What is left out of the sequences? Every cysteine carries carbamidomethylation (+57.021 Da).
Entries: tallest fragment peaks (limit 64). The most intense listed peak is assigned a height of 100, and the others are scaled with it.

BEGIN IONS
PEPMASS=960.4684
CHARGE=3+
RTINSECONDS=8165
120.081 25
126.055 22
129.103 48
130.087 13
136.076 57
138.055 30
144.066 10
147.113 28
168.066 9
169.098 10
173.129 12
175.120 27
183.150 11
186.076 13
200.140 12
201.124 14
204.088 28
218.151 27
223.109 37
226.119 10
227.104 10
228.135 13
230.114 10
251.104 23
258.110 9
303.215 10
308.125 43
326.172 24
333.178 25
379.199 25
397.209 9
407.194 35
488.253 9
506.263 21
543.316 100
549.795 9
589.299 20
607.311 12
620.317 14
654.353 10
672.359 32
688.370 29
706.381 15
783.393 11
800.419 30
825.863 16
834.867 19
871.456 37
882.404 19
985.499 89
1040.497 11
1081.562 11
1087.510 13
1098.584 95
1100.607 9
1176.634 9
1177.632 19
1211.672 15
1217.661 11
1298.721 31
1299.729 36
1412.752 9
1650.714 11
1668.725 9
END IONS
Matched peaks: 147.113 = y_1 +K, 218.151 = y_2 +A, 333.178 = y_3 +D, 543.316 = y_5 +PI, 672.359 = y_6 +E, 800.419 = y_7 +Q, 871.456 = y_8 +A, 985.499 = y_9 +N, 1098.584 = y_10 +I, 549.795 = y_10²⁺, 1211.672 = y_11 +I, 1412.752 = y_13 +NS, 1087.510 = y_20²⁺, 251.104 = b_2 +SY, 308.125 = b_3 +G, 407.194 = b_4 +V, 506.263 = b_5 +V, 607.311 = b_6 +T, 706.381 = b_7 +V, 1668.725 = b_16, 129.103 = y_1-H2O, 130.087 = y_1-NH3, 200.140 = y_2-H2O, 201.124 = y_2-NH3, 654.353 = y_6-H2O, 783.393 = y_7-NH3, 1081.562 = y_10-NH3, 488.253 = b_5-H2O, 589.299 = b_6-H2O, 688.370 = b_7-H2O, 1650.714 = b_16-H2O, 223.109 = a_2, 379.199 = a_4, 227.104 = internal EP, 228.135 = internal IN, 230.114 = internal QE-CO, 258.110 = internal QE, 326.172 = internal PID, 397.209 = internal PIDA, 136.076 = Y immonium
Candidate: SYGVVTVAEDTSEENSIINAQEPIDAK, 0.99
Error: +3.9 ppm
Explained intensity: 72%
Observed mass: 2878.383 Da

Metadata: Sample origin: Bombyx mori. Silkworm proteins, HILIC-enriched and trypsin-digested in solution (or gel bands in-gel digested), run on an Ultimate 3000 nano-HPLC with PepMap precolumn and a Q Exactive HF by LC-MS/MS. Conditions of this sample: extract: HILIC glycopeptide enrichment, trypsin in-solution digest. enzyme=trypsin. Instrument: Q Exactive HF; fragmentation: HCD.